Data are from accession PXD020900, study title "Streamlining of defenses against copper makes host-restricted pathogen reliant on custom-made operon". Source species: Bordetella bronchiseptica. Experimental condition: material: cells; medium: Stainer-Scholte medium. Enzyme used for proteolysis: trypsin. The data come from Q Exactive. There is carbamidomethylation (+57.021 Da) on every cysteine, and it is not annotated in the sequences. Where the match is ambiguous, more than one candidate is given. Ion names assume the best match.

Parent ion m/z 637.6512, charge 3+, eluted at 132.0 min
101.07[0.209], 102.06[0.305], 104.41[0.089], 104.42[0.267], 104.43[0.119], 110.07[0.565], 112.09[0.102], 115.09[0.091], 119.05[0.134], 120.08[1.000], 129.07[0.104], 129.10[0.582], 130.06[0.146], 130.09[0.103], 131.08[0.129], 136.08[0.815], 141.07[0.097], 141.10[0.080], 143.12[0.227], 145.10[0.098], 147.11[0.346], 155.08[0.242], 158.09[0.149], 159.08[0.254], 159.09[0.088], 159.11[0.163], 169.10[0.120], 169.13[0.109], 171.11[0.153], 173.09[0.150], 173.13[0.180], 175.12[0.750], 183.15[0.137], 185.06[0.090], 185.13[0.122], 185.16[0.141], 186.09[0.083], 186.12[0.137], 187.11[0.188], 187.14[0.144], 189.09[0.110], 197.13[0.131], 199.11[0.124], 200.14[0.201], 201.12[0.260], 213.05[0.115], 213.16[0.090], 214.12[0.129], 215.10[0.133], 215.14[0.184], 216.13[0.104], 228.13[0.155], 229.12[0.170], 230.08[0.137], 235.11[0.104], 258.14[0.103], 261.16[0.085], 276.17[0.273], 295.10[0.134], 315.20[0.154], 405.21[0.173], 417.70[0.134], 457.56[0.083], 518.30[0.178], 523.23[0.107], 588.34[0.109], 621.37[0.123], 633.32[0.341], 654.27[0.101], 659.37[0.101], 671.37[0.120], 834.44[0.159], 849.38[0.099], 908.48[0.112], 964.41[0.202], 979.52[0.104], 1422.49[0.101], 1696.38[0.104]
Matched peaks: [(175.12, "y(1) +R"), (276.17, "y(2) +T"), (405.21, "y(3) +E"), (518.30, "y(4) +I"), (633.32, "y(5) +D"), (849.38, "y(7) +SE"), (964.41, "y(8) +D"), (216.13, "b(2) +SK"), (315.20, "b(3) +V"), (671.37, "b(6) +NIE"), (834.44, "b(7) +Y"), (158.09, "y(1)-NH3"), (199.11, "b(2)-NH3"), (102.06, "E immonium"), (112.09, "R-NH3 immonium"), (136.08, "Y immonium")]
Peptide call: SKVNIEYIDSEDIETR
Reliability: 99%
Chemical formula: C81H131N21O32
Precursor error: +2.5 ppm
Intensity explained: 28%
Source protein: CTP synthase (pyrG, Q7WD72)
Residues: 325-340
Species: Bordetella bronchiseptica
Neutral mass: 1909.932 Da